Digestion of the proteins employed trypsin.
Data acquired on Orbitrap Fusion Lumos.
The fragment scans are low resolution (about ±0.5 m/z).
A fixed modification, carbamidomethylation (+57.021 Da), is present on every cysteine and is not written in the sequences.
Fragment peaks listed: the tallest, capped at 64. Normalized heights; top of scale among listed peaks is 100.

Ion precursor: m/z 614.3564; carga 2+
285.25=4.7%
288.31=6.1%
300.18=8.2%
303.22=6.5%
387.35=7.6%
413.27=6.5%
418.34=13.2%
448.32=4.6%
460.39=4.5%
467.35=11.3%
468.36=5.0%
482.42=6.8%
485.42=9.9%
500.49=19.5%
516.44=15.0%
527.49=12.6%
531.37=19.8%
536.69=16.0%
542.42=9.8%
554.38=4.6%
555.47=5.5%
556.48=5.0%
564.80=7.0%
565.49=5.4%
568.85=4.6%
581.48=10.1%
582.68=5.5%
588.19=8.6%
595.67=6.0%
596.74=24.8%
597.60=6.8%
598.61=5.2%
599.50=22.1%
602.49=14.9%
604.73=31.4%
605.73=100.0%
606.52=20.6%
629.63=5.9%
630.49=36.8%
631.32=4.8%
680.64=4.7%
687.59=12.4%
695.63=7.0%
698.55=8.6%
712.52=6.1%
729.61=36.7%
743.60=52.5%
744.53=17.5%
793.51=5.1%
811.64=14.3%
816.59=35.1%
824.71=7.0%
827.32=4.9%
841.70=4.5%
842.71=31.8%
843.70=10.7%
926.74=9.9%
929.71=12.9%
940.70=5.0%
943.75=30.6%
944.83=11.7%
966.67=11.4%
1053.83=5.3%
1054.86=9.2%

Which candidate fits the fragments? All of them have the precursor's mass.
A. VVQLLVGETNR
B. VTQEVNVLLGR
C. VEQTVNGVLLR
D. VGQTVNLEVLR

Choice D (VGQTVNLEVLR). Series b and y, matched ions: 3 for A, 2 for B, 6 for C and 16 for D.

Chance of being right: 99%
Peak annotations: 605.73 prec-H2O²⁺; 743.60 y6; 842.71 y7; 943.75 y8; 599.50 b6; 744.53 y6+i; 536.69 y9²⁺; 516.44 y4; 944.83 y8+i; 467.35 b5-H2O; 843.70 y7+i; 581.48 b6-H2O; 926.74 y8-NH3; 485.42 b5; 387.35 y3; 695.63 b7-NH3; 712.52 b7; 288.31 y2; 629.63 y5; 940.70 b9; 285.25 b3; 841.70 b8